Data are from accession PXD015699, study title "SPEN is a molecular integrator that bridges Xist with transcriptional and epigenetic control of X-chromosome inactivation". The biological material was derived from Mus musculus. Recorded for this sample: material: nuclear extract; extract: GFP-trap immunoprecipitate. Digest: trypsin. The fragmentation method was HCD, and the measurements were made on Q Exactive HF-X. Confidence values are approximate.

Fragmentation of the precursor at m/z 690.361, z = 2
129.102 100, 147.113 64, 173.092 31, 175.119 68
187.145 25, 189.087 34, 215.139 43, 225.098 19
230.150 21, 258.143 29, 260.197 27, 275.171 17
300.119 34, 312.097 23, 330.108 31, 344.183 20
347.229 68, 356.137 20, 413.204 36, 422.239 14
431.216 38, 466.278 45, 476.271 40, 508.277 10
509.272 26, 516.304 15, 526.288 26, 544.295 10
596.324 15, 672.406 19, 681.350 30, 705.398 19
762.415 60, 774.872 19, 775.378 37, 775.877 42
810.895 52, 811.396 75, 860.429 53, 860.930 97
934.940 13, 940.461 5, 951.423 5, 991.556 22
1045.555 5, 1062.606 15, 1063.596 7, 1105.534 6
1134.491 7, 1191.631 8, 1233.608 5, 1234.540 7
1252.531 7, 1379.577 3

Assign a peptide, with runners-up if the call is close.
TSEATKGPVSFQK
Probability correct: 99%

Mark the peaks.
* 129.102 = y1-H2O
* 147.113 = y1
* 189.087 = b2
* 258.143 = y2-NH3
* 275.171 = y2
* 300.119 = b3-H2O
* 422.239 = y3
* 509.272 = y4
* 596.324 = y11²⁺
* 681.350 = p-H2O²⁺
* 705.398 = y6
* 762.415 = y7
* 940.461 = b10-H2O
* 991.556 = y9
* 1045.555 = y10-NH3
* 1062.606 = y10
* 1191.631 = y11
* 1233.608 = b12

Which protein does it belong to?
Hyaluronan mediated motility receptor (Hmmr, Q00547), residues 28 to 40.

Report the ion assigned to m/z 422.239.
m/z 422.239 = y3; the last 3 residues (FQK), charge 1+.

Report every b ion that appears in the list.
b2 and b12.

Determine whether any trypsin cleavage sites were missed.
1: after K6.